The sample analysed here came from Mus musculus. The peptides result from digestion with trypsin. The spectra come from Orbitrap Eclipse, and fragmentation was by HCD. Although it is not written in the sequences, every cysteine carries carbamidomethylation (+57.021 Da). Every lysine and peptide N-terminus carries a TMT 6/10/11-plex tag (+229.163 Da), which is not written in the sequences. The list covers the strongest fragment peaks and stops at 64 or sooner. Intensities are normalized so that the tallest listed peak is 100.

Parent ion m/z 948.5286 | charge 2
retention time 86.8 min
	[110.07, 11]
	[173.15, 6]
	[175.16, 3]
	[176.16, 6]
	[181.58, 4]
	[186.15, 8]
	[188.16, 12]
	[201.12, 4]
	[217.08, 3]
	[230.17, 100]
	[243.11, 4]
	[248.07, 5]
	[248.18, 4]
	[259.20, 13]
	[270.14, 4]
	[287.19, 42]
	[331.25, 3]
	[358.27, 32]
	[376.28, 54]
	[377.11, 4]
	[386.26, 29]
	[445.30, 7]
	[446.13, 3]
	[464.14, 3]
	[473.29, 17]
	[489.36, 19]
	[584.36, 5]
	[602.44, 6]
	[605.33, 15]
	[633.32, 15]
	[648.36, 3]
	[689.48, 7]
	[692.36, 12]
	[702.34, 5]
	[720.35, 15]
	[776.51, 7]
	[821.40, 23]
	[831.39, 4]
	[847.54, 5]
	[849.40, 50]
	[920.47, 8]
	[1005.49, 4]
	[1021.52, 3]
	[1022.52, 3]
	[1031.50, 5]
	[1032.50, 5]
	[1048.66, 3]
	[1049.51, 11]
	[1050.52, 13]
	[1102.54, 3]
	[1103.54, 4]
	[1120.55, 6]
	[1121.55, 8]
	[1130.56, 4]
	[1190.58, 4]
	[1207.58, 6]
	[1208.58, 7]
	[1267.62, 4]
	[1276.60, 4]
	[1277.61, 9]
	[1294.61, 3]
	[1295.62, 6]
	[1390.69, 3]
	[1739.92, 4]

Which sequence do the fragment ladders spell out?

The precursor m/z of 948.5286 at charge 2+ translates to a neutral mass of 1895.043 Da.

Here is the y series, read from the C-terminus and starting from water plus a proton (19.018):
y1 376.28: +357.26 = K(+229.16)
y2 489.36: +113.08 = L/I
y3 602.44: +113.08 = L/I
y4 689.48: +87.04 = S
y5 776.51: +87.03 = S
y6 847.54: +71.03 = A
Final y -> MH+: 1048.51 = unidentified residues

b ladder as read from the N-terminus, with a proton (1.007) as the base:
b1 287.19: +286.18 = G with the terminal +229.16
b2 386.26: +99.07 = V
b3 473.29: +87.03 = S
b4 633.32: +160.03 = C(+57.02)
b5 720.35: +87.03 = S
b6 849.40: +129.05 = E
b8 1049.51: +200.11 = perhaps L/I + S, or T + V (order unknown)
b9 1120.55: +71.04 = A
b10 1207.58: +87.03 = S
b11 1294.61: +87.03 = S
From the final b ion to the full peptide (MH+, water subtracted): 583.43 = unidentified residues

These singly charged ions give only part of the sequence: GVSCSE[200.11 Da]ASSLLK. I and L are not distinguished.

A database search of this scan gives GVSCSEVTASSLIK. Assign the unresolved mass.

VT accounts for the 200.11 gap (calc. 200.116).
Whole peptide: calculated 1895.044 Da, measured 1895.043.

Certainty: 99%
Ions assigned: 230.17 -> tag ion | 376.28 -> y1 | 849.40 -> b6 | 287.19 -> b1 | 358.27 -> a2 | 386.26 -> b2 | 821.40 -> a6 | 489.36 -> y2 | 473.29 -> b3 | 720.35 -> b5 | 605.33 -> a4 | 633.32 -> b4 | 1050.52 -> b8 isotope | 259.20 -> a1 | 692.36 -> a5 | 1049.51 -> b8 | 1121.55 -> b9 isotope | 445.30 -> a3 | 689.48 -> y4 | 1208.58 -> b10 isotope | 776.51 -> y5 | 602.44 -> y3 | 1120.55 -> b9 | 1207.58 -> b10 | 1032.50 -> b8-18 isotope | 1031.50 -> b8-18 | 847.54 -> y6 | 702.34 -> b5-18 | 248.07 -> internal-SC | 1276.60 -> b11-18 | 1103.54 -> b9-18 isotope | 831.39 -> b6-18 | 201.12 -> internal-VT | 377.11 -> internal-CSE | 1102.54 -> b9-18 | 217.08 -> internal-SE | 1022.52 -> a8 isotope | 1294.61 -> b11 | 1021.52 -> a8 | 464.14 -> internal-SCSE